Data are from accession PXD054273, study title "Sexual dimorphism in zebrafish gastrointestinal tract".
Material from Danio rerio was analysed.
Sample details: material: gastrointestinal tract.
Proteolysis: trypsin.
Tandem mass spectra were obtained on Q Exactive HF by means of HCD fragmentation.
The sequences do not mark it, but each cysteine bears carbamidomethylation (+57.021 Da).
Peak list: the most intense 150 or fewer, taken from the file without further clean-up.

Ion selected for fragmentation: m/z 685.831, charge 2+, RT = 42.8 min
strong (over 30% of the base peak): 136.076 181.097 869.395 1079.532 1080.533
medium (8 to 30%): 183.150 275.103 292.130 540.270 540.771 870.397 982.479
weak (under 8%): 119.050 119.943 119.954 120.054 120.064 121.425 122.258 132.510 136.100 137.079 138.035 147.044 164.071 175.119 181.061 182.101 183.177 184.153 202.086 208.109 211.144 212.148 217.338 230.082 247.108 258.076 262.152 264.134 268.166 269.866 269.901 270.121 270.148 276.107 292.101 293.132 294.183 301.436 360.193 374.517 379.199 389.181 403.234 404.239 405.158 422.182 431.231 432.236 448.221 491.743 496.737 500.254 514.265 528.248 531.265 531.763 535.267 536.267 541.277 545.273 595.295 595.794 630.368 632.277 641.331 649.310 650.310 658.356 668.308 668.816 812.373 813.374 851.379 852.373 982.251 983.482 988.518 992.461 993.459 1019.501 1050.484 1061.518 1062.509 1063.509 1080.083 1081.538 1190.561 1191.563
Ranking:
- YQPIGYNLCSR (99%)
Chemical formula: C60H91N17O18S | Theoretical neutral mass: 1369.6449 Da | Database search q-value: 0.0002 | Protein: Alpha-amylase (amy2a, Q6P5J0) | Protein's organism: Danio rerio | Precursor neutral mass: 1369.647 Da | Order taken from the database: Y1-Q2
Interpreted peaks: 175.119 y1 | 262.152 y2 | 422.182 y3 | 535.267 y4 | 649.310 y5 | 812.373 y6 | 869.395 y7 | 982.479 y8 | 491.743 y8(2+) | 1079.532 y9 | 540.270 y9(2+) | 292.130 b2 | 389.181 b3 | 405.158 y3-NH3 | 632.277 y5-NH3 | 851.379 y7-H2O | 852.373 y7-NH3 | 1061.518 y9-H2O | 1062.509 y9-NH3 | 531.265 y9-H2O(2+) | 1190.561 y10-NH3 | 595.295 y10-H2O(2+) | 275.103 b2-NH3 | 264.134 a2 | 183.150 internal PI-CO | 211.144 internal PI | 268.166 internal PIG | 431.231 internal PIGY | 448.221 internal IGYN | 545.273 internal PIGYN | 658.356 internal PIGYNL | 136.076 imm. Y | 137.079 imm. Y isotope | 184.153 internal PI-CO isotope | 212.148 internal PI isotope | 276.107 b2-NH3 isotope | 293.132 b2 isotope | 432.236 internal PIGY isotope | 531.763 y9-H2O(2+) isotope | 536.267 y4 isotope | 540.771 y9(2+) isotope | 541.277 y9(2+) 2nd isotope | 595.794 y10-H2O(2+) isotope | 650.310 y5 isotope | 813.374 y6 isotope | 870.397 y7 isotope | 983.482 y8 isotope | 1063.509 y9-NH3 isotope | 1080.533 y9 isotope | 1081.538 y9 2nd isotope | 1191.563 y10-NH3 isotope